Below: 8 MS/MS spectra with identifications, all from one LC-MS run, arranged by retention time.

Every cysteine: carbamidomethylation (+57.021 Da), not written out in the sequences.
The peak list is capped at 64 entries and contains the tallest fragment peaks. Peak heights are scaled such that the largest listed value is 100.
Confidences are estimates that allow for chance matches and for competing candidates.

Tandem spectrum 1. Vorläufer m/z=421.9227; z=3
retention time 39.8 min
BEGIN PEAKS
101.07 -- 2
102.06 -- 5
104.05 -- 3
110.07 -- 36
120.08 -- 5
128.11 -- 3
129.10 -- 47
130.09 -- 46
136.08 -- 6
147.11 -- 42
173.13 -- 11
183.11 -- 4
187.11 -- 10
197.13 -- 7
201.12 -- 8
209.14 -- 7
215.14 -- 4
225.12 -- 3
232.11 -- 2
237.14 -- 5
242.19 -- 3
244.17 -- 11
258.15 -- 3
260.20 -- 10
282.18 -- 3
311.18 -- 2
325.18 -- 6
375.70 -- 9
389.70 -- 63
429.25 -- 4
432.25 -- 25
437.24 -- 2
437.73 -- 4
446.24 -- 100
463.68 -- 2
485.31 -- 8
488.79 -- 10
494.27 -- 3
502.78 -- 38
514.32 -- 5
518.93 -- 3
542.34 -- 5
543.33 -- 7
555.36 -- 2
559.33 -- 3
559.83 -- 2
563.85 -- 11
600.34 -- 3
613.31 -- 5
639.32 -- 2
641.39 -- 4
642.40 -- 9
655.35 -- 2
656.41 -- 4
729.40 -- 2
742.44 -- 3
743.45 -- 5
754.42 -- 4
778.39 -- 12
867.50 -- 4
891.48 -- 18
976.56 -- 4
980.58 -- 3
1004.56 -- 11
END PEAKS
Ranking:
1. HVRQQELLLK [confident, 99%]
Chemical formula: C56H98N18O15
Residues whose order the peaks leave open: R3-Q5
Fragment matches: {"y1": 147.11, "y2": 260.20, "y8++": 514.32, "y9++": 563.85, "b2": 237.14, "b5++": 325.18, "b6": 778.39, "b6++": 389.70, "b7": 891.48, "b7++": 446.24, "b8": 1004.56, "b8++": 502.78, "b9++": 559.33, "y1-H2O": 129.10, "y1-NH3": 130.09, "y2-H2O": 242.19, "b7-H2O++": 437.24, "b7-NH3++": 437.73, "b8-NH3++": 494.27, "a2": 209.14, "a8": 976.56, "Imm-Q": 101.07, "Imm-E": 102.06, "Imm-H": 110.07}

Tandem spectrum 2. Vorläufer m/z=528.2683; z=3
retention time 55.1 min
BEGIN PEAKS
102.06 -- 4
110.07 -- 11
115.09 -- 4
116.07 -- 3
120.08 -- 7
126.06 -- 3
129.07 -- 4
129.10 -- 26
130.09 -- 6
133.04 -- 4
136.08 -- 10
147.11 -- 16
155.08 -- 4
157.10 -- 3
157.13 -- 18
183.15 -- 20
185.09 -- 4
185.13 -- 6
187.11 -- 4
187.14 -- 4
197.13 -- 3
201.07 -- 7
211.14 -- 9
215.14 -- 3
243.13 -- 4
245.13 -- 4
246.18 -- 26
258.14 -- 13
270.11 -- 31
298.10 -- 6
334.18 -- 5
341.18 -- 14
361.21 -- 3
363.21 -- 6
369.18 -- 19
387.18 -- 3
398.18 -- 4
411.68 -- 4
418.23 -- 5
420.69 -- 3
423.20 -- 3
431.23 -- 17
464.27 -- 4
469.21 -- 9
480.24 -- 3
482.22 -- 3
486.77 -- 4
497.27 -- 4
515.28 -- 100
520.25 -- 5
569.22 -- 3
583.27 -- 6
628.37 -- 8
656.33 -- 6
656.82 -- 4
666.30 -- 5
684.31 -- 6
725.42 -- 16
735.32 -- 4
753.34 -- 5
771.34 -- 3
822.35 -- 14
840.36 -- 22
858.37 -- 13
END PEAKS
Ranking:
1. ALCHTTSSPLPGDVK [confident, 99%]
Chemical formula: C67H111N19O23S
Residues whose order the peaks leave open: A1-L2, C3-H4
Fragment matches: {"y1": 147.11, "y2": 246.18, "y3": 361.21, "y4": 418.23, "y5": 515.28, "y5++": 258.14, "y6": 628.37, "y7": 725.42, "y7++": 363.21, "b2": 185.13, "b4": 482.22, "b5": 583.27, "b6": 684.31, "b7": 771.34, "b8": 858.37, "y1-H2O": 129.10, "y1-NH3": 130.09, "y5-H2O": 497.27, "b6-H2O": 666.30, "b7-H2O": 753.34, "b8-H2O": 840.36, "b8-H2O++": 420.69, "b9-H2O++": 469.21, "a2": 157.13, "PG internal": 155.08, "SP-CO internal": 157.10, "PL-CO internal": 183.15, "SP internal": 185.09, "PL internal": 211.14, "PGD internal": 270.11, "CH internal": 298.10, "PGDV internal": 369.18, "PLPGD internal": 480.24, "Imm-H": 110.07, "Imm-C(cam)": 133.04}

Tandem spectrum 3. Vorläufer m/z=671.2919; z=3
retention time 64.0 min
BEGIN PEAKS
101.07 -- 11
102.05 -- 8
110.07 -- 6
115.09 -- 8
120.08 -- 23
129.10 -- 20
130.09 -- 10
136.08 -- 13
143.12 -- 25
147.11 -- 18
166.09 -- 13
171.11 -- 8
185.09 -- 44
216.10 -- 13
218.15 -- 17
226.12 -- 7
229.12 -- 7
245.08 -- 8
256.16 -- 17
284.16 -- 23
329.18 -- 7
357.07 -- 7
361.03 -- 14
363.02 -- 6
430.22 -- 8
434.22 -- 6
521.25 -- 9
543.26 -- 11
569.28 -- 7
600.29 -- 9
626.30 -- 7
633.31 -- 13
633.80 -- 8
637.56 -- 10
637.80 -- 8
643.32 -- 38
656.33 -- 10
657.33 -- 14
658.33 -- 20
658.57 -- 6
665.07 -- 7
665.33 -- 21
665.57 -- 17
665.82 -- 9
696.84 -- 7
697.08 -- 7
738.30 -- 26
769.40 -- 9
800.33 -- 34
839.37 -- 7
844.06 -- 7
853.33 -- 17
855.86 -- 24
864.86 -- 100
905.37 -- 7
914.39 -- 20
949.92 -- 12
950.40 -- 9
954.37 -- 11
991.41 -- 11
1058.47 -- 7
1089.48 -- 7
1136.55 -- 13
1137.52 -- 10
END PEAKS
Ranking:
1. (ac)-AAVETRVCETDGCSSEAK [confident, 99%]
Chemical formula: C78H130N24O34S2
Residues whose order the peaks leave open: T5-E9, G12-C13, S15-E16
Fragment matches: {"y1": 147.11, "y2": 218.15, "y4": 434.22, "y5": 521.25, "y7": 738.30, "y8": 853.33, "y9": 954.37, "y14++": 800.33, "y15++": 864.86, "y16++": 914.39, "y17++": 949.92, "b2": 185.09, "b3": 284.16, "y1-H2O": 129.10, "y1-NH3": 130.09, "y3-H2O": 329.18, "y15-H2O++": 855.86, "a3": 256.16, "AV-CO internal": 143.12, "AV internal": 171.11, "VE internal": 229.12, "Imm-E": 102.05}

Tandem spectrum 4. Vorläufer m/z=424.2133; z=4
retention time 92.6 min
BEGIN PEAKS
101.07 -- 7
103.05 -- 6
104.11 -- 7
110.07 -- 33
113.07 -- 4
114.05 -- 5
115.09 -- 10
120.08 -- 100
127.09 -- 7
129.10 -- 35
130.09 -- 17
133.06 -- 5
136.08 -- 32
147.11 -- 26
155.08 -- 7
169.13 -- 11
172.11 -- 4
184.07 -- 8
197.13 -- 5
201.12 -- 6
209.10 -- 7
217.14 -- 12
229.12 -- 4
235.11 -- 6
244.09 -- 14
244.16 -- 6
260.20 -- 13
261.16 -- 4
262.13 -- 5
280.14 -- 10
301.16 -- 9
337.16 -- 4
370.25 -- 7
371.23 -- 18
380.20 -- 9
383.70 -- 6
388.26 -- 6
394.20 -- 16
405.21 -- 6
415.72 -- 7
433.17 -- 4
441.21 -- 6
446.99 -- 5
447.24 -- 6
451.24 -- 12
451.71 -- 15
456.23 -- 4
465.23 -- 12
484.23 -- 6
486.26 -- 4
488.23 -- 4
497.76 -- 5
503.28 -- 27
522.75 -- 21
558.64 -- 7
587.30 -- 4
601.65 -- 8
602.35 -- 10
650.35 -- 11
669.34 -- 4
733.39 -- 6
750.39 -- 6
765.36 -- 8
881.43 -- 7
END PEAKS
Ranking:
1. AAHGFKGPYDFDQIK [confident, 99%]
Chemical formula: C79H112N20O22
Residues whose order the peaks leave open: A1-H3, K6-G7
Fragment matches: {"y1": 147.11, "y2": 260.20, "y3": 388.26, "y4": 503.28, "y5": 650.35, "b3": 280.14, "b4": 337.16, "b5": 484.23, "b7": 669.34, "b8++": 383.70, "b9++": 465.23, "b10++": 522.75, "y1-H2O": 129.10, "y1-NH3": 130.09, "y3-H2O": 370.25, "y3-NH3": 371.23, "y4-NH3": 486.26, "b3-H2O": 262.13, "b9-H2O++": 456.23, "b14-H2O++": 765.36, "a2": 115.09, "GP-CO internal": 127.09, "GP internal": 155.08, "AH internal": 209.10, "DQ internal": 244.09, "GPYD internal": 433.17, "Imm-Q": 101.07, "Imm-H": 110.07, "Imm-F": 120.08, "Imm-Y": 136.08}

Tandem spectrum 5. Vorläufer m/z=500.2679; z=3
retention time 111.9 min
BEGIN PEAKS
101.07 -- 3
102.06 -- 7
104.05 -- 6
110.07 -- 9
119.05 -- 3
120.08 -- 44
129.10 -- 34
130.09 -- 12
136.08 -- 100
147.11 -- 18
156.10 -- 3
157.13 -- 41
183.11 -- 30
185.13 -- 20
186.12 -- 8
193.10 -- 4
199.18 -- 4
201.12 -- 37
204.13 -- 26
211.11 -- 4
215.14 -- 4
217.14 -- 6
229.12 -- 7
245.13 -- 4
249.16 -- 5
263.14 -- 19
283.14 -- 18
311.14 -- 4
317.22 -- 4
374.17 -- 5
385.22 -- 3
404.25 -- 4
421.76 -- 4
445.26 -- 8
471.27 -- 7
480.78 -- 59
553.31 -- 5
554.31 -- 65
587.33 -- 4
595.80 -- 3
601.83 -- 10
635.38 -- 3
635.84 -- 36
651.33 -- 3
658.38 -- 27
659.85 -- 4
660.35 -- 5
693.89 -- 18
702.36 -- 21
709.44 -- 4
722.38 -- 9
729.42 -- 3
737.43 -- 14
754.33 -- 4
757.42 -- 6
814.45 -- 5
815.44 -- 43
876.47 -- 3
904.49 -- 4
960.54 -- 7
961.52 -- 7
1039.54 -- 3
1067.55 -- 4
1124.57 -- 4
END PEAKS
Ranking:
1. EVYFAERVTSLGK [confident, 99%]
Chemical formula: C68H107N17O21
Residues whose order the peaks leave open: E1-V2, E6-T9
Fragment matches: {"y1": 147.11, "y2": 204.13, "y3": 317.22, "y4": 404.25, "y8++": 445.26, "y9": 960.54, "y9++": 480.78, "y10++": 554.31, "y11++": 635.84, "b2": 229.12, "y1-H2O": 129.10, "y1-NH3": 130.09, "y2-H2O": 186.12, "b2-H2O": 211.11, "b3-H2O": 374.17, "a1": 102.06, "a2": 201.12, "VY internal": 263.14, "YF-CO internal": 283.14, "YF internal": 311.14, "ERV internal": 385.22, "Imm-F": 120.08, "Imm-Y": 136.08}

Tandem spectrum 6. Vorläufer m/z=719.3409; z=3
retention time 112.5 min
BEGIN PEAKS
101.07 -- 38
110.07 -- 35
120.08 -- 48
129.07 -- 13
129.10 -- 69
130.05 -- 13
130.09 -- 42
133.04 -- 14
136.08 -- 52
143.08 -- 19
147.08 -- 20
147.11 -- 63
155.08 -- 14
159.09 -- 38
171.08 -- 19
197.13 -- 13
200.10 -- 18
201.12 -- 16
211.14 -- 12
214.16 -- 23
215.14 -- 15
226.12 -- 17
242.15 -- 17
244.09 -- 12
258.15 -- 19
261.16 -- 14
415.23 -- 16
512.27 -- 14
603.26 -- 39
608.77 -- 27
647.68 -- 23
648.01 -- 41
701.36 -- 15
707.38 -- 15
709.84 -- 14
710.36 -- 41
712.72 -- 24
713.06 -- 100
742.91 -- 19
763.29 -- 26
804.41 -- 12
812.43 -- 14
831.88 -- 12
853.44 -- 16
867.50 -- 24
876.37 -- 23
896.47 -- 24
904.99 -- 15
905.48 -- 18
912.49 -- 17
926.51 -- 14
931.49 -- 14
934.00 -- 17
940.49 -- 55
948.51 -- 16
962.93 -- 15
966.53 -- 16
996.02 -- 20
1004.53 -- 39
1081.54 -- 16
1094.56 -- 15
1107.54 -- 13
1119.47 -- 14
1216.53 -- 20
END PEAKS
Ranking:
1. IGLREENQPGWLCPDEDK [probable, 90%]
Chemical formula: C92H142N26O32S
Residues whose order the peaks leave open: I1-N7, P14-D17
Fragment matches: {"y1": 147.11, "y5": 603.26, "y6": 763.29, "y7": 876.37, "y9": 1119.47, "y10": 1216.53, "y10++": 608.77, "b7": 812.43, "b8": 940.49, "b10": 1094.56, "y1-H2O": 129.10, "y1-NH3": 130.09, "a8": 912.49, "Imm-Q": 101.07, "Imm-C(cam)": 133.04, "Imm-W": 159.09}

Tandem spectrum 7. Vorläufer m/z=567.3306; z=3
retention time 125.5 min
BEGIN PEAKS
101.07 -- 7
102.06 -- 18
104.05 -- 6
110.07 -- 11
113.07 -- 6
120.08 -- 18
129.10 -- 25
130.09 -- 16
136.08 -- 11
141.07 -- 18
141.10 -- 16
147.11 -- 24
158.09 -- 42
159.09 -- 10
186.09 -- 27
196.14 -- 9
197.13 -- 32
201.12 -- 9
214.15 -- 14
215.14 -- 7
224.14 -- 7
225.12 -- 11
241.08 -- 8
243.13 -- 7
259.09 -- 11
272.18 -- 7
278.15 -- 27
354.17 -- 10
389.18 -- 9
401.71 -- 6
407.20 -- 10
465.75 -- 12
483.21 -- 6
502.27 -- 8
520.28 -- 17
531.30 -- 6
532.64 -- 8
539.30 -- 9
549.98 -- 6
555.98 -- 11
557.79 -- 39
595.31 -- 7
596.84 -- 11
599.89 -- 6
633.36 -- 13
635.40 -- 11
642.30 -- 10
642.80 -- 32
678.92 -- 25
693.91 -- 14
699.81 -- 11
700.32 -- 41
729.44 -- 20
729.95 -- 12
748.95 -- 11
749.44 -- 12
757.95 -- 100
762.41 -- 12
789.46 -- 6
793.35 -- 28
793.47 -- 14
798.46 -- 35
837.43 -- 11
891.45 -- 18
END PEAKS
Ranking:
1. NAGTSALEVLRRATIK [probable, 90%]
Chemical formula: C72H130N24O23
Residues whose order the peaks leave open: L7-I15
Fragment matches: {"y1": 147.11, "y10++": 599.89, "y11++": 635.40, "y12++": 678.92, "y13++": 729.44, "y14++": 757.95, "y15++": 793.47, "b2": 186.09, "y1-H2O": 129.10, "y1-NH3": 130.09, "y14-H2O++": 748.95, "y14-NH3++": 749.44, "a2": 158.09, "Imm-E": 102.06}

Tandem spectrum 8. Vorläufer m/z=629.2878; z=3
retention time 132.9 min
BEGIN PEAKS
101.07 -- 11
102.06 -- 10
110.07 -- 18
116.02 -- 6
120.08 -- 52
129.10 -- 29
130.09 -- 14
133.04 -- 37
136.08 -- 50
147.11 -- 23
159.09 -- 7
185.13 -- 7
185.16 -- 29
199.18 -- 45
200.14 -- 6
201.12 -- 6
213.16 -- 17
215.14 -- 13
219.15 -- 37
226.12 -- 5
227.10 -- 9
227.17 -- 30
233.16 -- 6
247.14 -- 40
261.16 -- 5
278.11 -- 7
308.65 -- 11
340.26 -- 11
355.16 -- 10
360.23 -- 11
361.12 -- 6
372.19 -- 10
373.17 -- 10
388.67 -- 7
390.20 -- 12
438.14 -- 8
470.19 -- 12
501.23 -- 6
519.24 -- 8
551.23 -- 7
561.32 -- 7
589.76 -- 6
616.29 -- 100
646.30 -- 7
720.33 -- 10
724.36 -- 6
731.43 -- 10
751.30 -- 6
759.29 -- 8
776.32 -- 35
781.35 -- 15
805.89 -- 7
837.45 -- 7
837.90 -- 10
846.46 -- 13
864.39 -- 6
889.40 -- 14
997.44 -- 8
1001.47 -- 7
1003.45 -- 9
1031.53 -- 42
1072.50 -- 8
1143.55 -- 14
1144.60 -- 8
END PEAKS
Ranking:
1. VFLAECYNLCPEQDK [confident, 99%]
Chemical formula: C82H124N20O27S2
Residues whose order the peaks leave open: V1-F2, A4-C6, Q13-D14
Fragment matches: {"y1": 147.11, "y3": 390.20, "y4": 519.24, "y5": 616.29, "y5++": 308.65, "y6": 776.32, "y6++": 388.67, "y7": 889.40, "y8": 1003.45, "b2": 247.14, "b3": 360.23, "b6": 720.33, "b8": 997.44, "y1-H2O": 129.10, "y1-NH3": 130.09, "y3-H2O": 372.19, "y3-NH3": 373.17, "y4-H2O": 501.23, "y6-NH3": 759.29, "a2": 219.15, "LA internal": 185.13, "PE internal": 227.10, "FL-CO internal": 233.16, "FL internal": 261.16, "YN internal": 278.11, "PEQ internal": 355.16, "AEC internal": 361.12, "CYN internal": 438.14, "PEQD internal": 470.19, "CYNL internal": 551.23, "Imm-Q": 101.07, "Imm-E": 102.06, "Imm-F": 120.08, "Imm-C(cam)": 133.04, "Imm-Y": 136.08}

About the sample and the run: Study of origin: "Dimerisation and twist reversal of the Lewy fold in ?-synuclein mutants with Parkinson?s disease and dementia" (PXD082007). The sample analysed here came from Homo sapiens. Conditions of this sample: material: brain; extract: sarkosyl-insoluble fraction; method: label-free LC-MS/MS, Q Exactive Plus. Protease: trypsin. Precursor fragmentation: HCD.